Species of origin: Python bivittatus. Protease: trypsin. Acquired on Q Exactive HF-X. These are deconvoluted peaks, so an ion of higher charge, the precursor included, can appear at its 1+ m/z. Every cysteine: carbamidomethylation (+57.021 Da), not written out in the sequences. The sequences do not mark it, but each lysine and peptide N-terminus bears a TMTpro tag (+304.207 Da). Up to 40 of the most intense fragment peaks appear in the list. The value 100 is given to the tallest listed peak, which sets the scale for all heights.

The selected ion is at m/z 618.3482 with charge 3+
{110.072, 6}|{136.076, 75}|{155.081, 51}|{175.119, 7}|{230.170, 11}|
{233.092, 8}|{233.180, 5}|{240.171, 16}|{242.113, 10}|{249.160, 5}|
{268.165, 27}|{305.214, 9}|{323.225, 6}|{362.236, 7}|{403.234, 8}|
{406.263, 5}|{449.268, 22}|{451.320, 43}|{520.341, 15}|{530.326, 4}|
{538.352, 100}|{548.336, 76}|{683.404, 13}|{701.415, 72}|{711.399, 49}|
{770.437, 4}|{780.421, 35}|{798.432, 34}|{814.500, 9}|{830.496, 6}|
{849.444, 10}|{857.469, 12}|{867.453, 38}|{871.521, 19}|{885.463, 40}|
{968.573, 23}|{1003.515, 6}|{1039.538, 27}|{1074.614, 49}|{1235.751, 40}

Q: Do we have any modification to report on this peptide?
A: No modifications to list.

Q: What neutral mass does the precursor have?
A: 1852.023 Da, where the mass equals 3 times (m/z − 1.00728).

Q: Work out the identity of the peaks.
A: 451.320 is y1 +K | 538.352 is y2 +S | 701.415 is y3 +Y | 814.500 is y4 +L | 871.521 is y5 +G | 968.573 is y6 +P | 362.236 is b1 +G | 449.268 is b2 +S | 548.336 is b3 +V | 711.399 is b4 +Y | 798.432 is b5 +S | 885.463 is b6 +S | 1039.538 is b8 +PG | 683.404 is y3-H2O | 530.326 is b3-H2O | 780.421 is b5-H2O | 867.453 is b6-H2O | 520.341 is a3 | 770.437 is a5 | 857.469 is a6 | 155.081 is int PG | 242.113 is int SPG | 268.165 is int PGL | 136.076 is immonium Y | 305.214 is tag ion

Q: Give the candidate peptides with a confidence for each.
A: GSVYSSPGLYSK
Certainty: confident

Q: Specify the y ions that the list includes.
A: y1, y2, y3, y4, y5 and y6.

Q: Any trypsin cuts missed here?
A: Count: 0.

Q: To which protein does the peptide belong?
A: Fermitin family homolog 2 isoform X1 (FERMT2, A0A9F5IML7), residues 187 to 198.